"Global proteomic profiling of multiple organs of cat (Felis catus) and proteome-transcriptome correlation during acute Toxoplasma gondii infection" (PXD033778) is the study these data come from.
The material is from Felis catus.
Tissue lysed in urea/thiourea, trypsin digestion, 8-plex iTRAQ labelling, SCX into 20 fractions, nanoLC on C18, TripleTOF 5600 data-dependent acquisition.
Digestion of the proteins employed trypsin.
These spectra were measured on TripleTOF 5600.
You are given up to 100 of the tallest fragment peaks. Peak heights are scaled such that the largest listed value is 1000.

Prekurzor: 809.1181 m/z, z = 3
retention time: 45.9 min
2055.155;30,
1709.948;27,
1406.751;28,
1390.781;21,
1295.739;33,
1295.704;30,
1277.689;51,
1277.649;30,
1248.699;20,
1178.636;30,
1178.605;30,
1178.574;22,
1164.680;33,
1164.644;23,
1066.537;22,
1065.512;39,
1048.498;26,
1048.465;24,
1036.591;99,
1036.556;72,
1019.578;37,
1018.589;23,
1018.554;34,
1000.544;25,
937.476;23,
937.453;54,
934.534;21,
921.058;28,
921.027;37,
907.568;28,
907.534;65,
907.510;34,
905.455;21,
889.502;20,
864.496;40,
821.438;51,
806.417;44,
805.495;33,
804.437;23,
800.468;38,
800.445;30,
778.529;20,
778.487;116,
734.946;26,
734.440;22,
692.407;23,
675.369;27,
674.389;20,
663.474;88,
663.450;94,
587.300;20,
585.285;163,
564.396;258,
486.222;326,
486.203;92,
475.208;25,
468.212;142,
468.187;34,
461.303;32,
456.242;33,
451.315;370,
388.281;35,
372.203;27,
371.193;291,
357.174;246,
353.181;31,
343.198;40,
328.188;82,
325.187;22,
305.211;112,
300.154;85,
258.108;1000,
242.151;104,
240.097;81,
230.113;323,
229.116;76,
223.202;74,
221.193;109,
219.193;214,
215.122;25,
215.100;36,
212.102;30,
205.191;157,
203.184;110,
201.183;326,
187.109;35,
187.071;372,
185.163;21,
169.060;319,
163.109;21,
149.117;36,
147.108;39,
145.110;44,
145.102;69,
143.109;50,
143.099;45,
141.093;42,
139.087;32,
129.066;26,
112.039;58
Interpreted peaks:
int GA: 129.066
b(2)-H2O+: 169.060
b(2)+: 187.071
int LD: 229.116
a(3)+: 230.113
b(3)-H2O+: 240.097
int LQ: 242.151
b(3)+: 258.108
int ALD: 300.154
tag ion: 305.211
int LDV: 328.188
a(4)+: 343.198
b(4)-H2O+: 353.181
int GALD: 357.174
b(4)+: 371.193
y(1)+: 451.315
int DVLQ: 456.242
b(5)-H2O+: 468.212
b(5)+: 486.222
y(2)+: 564.396
b(6)+: 585.285
y(3)+: 663.474
int QMK[+304.2054]: 692.407
y(7)++: 734.946
y(4)+: 778.487
y(8)++: 800.468
int LQMK[+304.2054]: 805.495
int K[+304.2054]EED: 806.417
y(9)++: 864.496
y(5)+: 907.534
y(10)++: 921.027
y(6)-H2O+: 1018.589
y(12)-NH3++: 1019.578
y(6)+: 1036.591
y(9)-H2O+: 1709.948
y(12)+: 2055.155
First choice: [+42.0106]-SGALDVLQMK[+304.2054]EEDVLK[+304.2054]
Estimated probability: 99%
PTMs: acetylation on the N-terminus, an iTRAQ 8-plex tag on K10 and an iTRAQ 8-plex tag on K16
Molecular formula: C92[13C]14H181N25[15N]2O34S
Calculated mass: 2424.3395 Da
Precursor mass error: -2.9 ppm
Cleavages seen: 14 of 15
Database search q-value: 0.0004
Neutral mass: 2424.332 Da